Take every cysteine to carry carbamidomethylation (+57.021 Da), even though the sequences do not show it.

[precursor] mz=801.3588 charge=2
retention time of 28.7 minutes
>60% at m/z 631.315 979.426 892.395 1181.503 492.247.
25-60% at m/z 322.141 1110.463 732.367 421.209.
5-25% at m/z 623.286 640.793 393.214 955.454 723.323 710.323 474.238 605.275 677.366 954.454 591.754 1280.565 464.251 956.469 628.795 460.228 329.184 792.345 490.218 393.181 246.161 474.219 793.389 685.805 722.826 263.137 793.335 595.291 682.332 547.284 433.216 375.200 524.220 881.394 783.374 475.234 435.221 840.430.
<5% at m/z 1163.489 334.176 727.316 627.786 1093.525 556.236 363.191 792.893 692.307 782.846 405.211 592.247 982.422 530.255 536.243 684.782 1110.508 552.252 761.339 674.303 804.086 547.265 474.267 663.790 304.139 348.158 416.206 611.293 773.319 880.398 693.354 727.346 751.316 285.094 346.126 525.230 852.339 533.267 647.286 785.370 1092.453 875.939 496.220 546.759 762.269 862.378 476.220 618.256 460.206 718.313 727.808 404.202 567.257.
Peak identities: 433.216 (y4) | 631.315 (y6 +PT) | 732.367 (y7 +T) | 892.395 (y8 +C) | 979.426 (y9 +S) | 490.218 (y9²⁺) | 1110.463 (y10 +M) | 1181.503 (y11 +A) | 1280.565 (y12 +V) | 640.793 (y12²⁺) | 322.141 (b3 +SAY) | 421.209 (b4 +V) | 492.247 (b5 +A) | 623.286 (b6 +M) | 710.323 (b7 +S) | 1092.453 (y10-H2O) | 1163.489 (y11-H2O) | 474.238 (b5-H2O) | 605.275 (b6-H2O) | 692.307 (b7-H2O) | 852.339 (b8-H2O) | 393.214 (a4) | 464.251 (a5) | 595.291 (a6) | 792.345 (p-H2O²⁺) | 334.176 (int(AYV)) | 405.211 (int(AYVA))
Leading candidate: SAYVAMSCTPTGSNR (0.99)
PTMs: only the fixed ones | Theoretical neutral mass: 1600.6974 Da | Intensity explained: 66% | Bond coverage: 8 of 14

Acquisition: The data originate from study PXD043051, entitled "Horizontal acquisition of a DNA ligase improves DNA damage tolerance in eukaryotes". The sample is from Adineta vaga. Bdelloid rotifer Adineta vaga was exposed to X-ray radiation and its soluble proteome was compared with non-irradiated animals at several times after irradiation. The aim was to find proteins induced by ionizing radiation, such as a horizontally acquired DNA ligase. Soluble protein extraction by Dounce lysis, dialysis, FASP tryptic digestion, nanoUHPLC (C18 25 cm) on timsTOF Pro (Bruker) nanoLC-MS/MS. Sample details: material: whole animal soluble protein extract. Protein digestion was performed with trypsin. The data come from timsTOF Pro.